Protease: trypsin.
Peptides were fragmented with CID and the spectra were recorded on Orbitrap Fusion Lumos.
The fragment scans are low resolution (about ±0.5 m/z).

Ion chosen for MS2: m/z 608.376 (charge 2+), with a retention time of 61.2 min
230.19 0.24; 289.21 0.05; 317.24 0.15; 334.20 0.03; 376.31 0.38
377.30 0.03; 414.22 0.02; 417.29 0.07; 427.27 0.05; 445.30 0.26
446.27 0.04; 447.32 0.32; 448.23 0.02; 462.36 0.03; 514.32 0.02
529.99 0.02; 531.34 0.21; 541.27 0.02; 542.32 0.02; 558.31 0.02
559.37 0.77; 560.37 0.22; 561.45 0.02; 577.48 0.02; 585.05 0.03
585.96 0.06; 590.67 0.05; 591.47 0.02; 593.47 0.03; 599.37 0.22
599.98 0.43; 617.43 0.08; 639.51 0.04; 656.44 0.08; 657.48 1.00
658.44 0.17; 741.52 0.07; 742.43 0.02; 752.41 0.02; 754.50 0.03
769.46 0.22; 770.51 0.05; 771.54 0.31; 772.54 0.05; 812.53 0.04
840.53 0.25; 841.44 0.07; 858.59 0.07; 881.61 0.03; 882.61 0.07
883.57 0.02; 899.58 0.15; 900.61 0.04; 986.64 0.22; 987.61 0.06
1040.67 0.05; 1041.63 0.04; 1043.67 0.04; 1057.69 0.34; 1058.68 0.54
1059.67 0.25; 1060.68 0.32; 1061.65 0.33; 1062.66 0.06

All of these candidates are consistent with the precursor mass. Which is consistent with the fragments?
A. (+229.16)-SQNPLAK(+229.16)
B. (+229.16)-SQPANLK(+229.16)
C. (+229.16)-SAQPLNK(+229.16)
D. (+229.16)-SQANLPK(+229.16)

A
Tally of matched b and y ions: 11 for A, 7 for B, 4 for C and 7 for D.

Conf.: 0.99
Assignments: {"a1": 289.21, "b1": 317.24, "y1": 376.31, "y1 13C": 377.30, "a2": 417.29, "b2-18": 427.27, "b2": 445.30, "b2 13C": 446.27, "y2": 447.32, "y2 13C": 448.23, "a3": 531.34, "b3-18": 541.27, "b3": 559.37, "precursor-18^2": 599.37, "b4": 656.44, "y4": 657.48, "y4 13C": 658.44, "a5": 741.52, "b5-17": 752.41, "y5-17": 754.50, "b5": 769.46, "b5 13C": 770.51, "y5": 771.54, "y5 13C": 772.54, "a6": 812.53, "b6": 840.53, "b6 13C": 841.44, "y6-18": 881.61, "y6-17": 882.61, "y6-17 13C": 883.57, "y6": 899.58, "y6 13C": 900.61}